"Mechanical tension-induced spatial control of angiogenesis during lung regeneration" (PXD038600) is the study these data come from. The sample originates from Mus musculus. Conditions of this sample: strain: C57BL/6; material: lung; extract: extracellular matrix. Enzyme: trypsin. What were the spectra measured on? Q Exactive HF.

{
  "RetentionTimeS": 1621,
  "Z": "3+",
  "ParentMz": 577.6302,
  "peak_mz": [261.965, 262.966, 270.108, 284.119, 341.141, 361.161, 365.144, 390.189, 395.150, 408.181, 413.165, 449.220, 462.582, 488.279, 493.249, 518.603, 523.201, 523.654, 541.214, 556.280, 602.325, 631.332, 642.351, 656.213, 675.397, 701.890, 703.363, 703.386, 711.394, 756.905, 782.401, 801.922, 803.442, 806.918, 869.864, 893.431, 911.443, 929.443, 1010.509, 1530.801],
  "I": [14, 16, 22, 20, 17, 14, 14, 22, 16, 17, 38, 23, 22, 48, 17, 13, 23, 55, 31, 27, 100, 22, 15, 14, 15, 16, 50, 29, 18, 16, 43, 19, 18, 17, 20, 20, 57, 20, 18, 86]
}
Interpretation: EAETQKLEVTNAELR
ID confidence: 0.90
Modified residues: none | Precursor mass error: -9.2 ppm | Explained intensity: 51% | Bond coverage: 5 of 14 | Protein: Ciliary rootlet coiled-coil protein 2 (Crocc2, F6XLV1) | Position in protein: 528-542 | Protein's organism: Mus musculus | Order not shown by the fragments: E1-A2, E3-E8, A12-R15
Fragment matches: 413.165 [b4-H2O], 488.279 [y4], 541.214 [b5-H2O], 556.280 [b10-H2O++], 602.325 [y5], 642.351 [y11-NH3++], 703.363 [y6], 756.905 [y13-H2O++], 782.401 [b7-H2O], 911.443 [b8-H2O], 929.443 [b8], 1010.509 [b9-H2O], 1530.801 [y13]